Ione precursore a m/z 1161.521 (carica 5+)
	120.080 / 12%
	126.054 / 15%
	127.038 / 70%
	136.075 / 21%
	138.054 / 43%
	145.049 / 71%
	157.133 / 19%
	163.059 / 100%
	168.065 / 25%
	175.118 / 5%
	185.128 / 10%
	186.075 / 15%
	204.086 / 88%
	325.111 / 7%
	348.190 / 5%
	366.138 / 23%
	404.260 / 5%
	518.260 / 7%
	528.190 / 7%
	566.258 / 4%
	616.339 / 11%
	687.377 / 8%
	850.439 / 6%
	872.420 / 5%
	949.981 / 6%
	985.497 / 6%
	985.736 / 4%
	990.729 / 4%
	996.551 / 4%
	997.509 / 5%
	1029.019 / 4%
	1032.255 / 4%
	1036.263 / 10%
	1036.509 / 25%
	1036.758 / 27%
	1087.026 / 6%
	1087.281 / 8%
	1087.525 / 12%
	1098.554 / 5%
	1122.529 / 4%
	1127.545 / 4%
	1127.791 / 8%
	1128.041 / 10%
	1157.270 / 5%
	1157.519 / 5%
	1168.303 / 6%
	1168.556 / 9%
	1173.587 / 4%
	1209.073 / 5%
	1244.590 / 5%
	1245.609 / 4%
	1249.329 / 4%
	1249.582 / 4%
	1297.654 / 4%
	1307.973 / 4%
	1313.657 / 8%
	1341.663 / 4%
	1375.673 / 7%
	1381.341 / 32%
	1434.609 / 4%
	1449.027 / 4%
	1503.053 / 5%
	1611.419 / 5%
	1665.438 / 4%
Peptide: ALYSTPIHIWDKETGSVASFAASFN[Glycan:HexNAc2Hex9]FTFYAPDTKR (90%)
Elemental formula: C254H380N46O108
Calculated monoisotopic mass: 5802.5657 Da
Bonds covered: 15 of 34
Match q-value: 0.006
Source protein: Lectin (LE1, P05046)
Protein positions: 83-117
Species: Glycine max
Neutral mass: 5802.569 Da
Ions assigned:
	120.080 / 12% imm. F
	126.054 / 15% unassigned
	127.038 / 70% unassigned
	136.075 / 21% imm. Y
	138.054 / 43% ox HexNAc fragment
	145.049 / 71% unassigned
	157.133 / 19% a2
	163.059 / 100% unassigned
	168.065 / 25% ox HexNAc-2H2O
	175.118 / 5% y1
	185.128 / 10% b2
	186.075 / 15% ox HexNAc-H2O
	204.086 / 88% ox HexNAc
	325.111 / 7% unassigned
	348.190 / 5% b3
	366.138 / 23% ox HexHexNAc
	404.260 / 5% y3
	518.260 / 7% b5-H2O
	528.190 / 7% ox Hex2HexNAc
	566.258 / 4% unassigned
	616.339 / 11% y5
	687.377 / 8% y6
	850.439 / 6% y7
	872.420 / 5% unassigned
	949.981 / 6% b17++
	985.497 / 6% b18++
	985.736 / 4% unassigned
	990.729 / 4% unassigned
	996.551 / 4% b9
	997.509 / 5% y8
	1029.019 / 4% b19++
	1032.255 / 4% unassigned
	1036.263 / 10% Y1++++
	1036.509 / 25% Y1++++ 13C
	1036.758 / 27% Y1++++ 13C2
	1087.026 / 6% Y2++++
	1087.281 / 8% Y2++++ 13C
	1087.525 / 12% Y2++++ 13C2
	1098.554 / 5% y9
	1122.529 / 4% unassigned
	1127.545 / 4% Y3++++
	1127.791 / 8% Y3++++ 13C
	1128.041 / 10% Y3++++ 13C2
	1157.270 / 5% unassigned
	1157.519 / 5% unassigned
	1168.303 / 6% unassigned
	1168.556 / 9% unassigned
	1173.587 / 4% b22++
	1209.073 / 5% unassigned
	1244.590 / 5% unassigned
	1245.609 / 4% unassigned
	1249.329 / 4% unassigned
	1249.582 / 4% unassigned
	1297.654 / 4% b11
	1307.973 / 4% unassigned
	1313.657 / 8% Y0+++
	1341.663 / 4% y11-H2O
	1375.673 / 7% unassigned
	1381.341 / 32% Y1+++
	1434.609 / 4% unassigned
	1449.027 / 4% Y2+++
	1503.053 / 5% Y3+++
	1611.419 / 5% unassigned
	1665.438 / 4% unassigned

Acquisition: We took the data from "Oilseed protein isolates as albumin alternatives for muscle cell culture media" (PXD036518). The sample: organism: Glycine max; material: soybean protein isolate; extract: alkaline extraction, acid precipitation, soluble at pH 7.2, ultrafiltration 3 kDa. Digested with trypsin. Spectra from Orbitrap Exploris 480, fragmentation method HCD.